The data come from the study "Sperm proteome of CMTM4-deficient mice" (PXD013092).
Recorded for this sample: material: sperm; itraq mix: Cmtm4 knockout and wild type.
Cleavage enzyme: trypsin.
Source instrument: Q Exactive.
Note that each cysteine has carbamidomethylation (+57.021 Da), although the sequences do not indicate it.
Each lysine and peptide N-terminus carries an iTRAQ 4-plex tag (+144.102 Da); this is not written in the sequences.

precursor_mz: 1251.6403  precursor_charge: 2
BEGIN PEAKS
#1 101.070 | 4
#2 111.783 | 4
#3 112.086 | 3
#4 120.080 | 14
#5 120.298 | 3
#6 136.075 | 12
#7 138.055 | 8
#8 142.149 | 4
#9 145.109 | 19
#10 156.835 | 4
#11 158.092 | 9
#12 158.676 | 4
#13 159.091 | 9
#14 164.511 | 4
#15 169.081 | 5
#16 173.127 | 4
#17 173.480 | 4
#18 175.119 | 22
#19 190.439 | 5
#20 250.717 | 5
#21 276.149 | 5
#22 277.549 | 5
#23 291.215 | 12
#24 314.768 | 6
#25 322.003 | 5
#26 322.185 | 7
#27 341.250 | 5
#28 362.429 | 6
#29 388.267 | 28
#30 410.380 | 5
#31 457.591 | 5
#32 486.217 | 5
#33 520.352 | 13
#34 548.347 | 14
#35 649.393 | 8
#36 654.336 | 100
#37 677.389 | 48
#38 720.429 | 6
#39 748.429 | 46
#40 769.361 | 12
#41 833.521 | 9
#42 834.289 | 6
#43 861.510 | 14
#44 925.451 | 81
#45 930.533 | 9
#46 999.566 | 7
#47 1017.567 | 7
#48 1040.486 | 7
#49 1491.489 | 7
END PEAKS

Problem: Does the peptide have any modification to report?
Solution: No modification to report.

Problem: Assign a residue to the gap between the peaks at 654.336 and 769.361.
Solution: Difference 115.025, in line with aspartate (D) (residue mass 115.027).

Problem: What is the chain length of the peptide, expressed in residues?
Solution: It has 19 residues.

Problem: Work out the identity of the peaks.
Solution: y1 +R = 175.119 | y2 +F = 322.185 | y5 +GFQ = 654.336 | y6 +D = 769.361 | y8 +GV = 925.451 | y9 +D = 1040.486 | b1 +M = 276.149 | b2 +K = 548.347 | b3 +E = 677.389 | b4 +A = 748.429 | b5 +L = 861.510 | y1-NH3 = 158.092 | b6-H2O = 930.533 | b7-H2O = 1017.567 | a2 = 520.352 | a3 = 649.393 | a4 = 720.429 | a5 = 833.521 | immonium Q = 101.070 | immonium R-NH3 = 112.086 | immonium F = 120.080 | immonium W = 159.091 | cleaved tag = 145.109

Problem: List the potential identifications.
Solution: MKEALSSWLQDGVDGFQFR (firm)

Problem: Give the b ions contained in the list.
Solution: b1, b2, b3, b4 and b5.

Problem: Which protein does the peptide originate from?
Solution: Amino acid transporter heavy chain SLC3A2 (Slc3a2, P10852), residues 224 to 242.